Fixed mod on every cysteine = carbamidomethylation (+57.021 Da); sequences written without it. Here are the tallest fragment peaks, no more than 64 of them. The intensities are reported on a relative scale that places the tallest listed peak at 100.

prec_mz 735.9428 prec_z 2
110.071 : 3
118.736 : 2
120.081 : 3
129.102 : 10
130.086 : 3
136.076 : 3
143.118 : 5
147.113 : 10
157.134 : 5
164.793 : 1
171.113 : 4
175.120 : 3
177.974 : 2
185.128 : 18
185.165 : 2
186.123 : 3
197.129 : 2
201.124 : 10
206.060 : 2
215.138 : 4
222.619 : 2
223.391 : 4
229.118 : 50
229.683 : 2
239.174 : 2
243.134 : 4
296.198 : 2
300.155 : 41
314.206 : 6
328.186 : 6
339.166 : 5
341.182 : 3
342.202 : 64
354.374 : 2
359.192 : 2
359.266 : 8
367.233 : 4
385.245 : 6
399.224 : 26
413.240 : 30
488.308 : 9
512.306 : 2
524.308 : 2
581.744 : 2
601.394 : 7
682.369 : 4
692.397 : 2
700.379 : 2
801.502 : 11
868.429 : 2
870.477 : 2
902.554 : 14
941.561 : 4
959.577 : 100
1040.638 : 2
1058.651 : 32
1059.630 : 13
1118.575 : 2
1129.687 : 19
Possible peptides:
1) IDLAVGTTVIEVIK (confident)
Formula: C67H119N15O21
Error: +0.4 ppm
Matched intensity: 85%
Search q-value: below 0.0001
Protein's organism: Nitrososphaera viennensis
Neutral mass: 1469.871 Da
Identified fragments:
* 147.113 = y1
* 359.266 = y3
* 488.308 = y4
* 601.394 = y5
* 801.502 = y7
* 902.554 = y8
* 959.577 = y9
* 1058.651 = y10
* 1129.687 = y11
* 229.118 = b2
* 342.202 = b3
* 413.240 = b4
* 512.306 = b5
* 129.102 = y1-H2O
* 130.086 = y1-NH3
* 941.561 = y9-H2O
* 1040.638 = y10-H2O
* 201.124 = a2
* 314.206 = a3
* 385.245 = a4
* 143.118 = AV-CO internal
* 157.134 = LA-CO internal
* 171.113 = AV internal
* 185.128 = LA internal
* 215.138 = IE-CO internal
* 243.134 = IE internal
* 300.155 = DLA internal
* 359.192 = VGTT internal
* 399.224 = DLAV internal

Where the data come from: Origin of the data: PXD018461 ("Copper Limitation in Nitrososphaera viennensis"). Taxonomy: Nitrososphaera viennensis EN76. Sample conditions: strain: EN76; material: cells; treatment: copper limitation (TETA chelator); time: 13 days; extract: TRIzol protein extract. The digestion used trypsin. The instrument was Q Exactive Plus. Note that fragments of known charge are reported as if singly charged.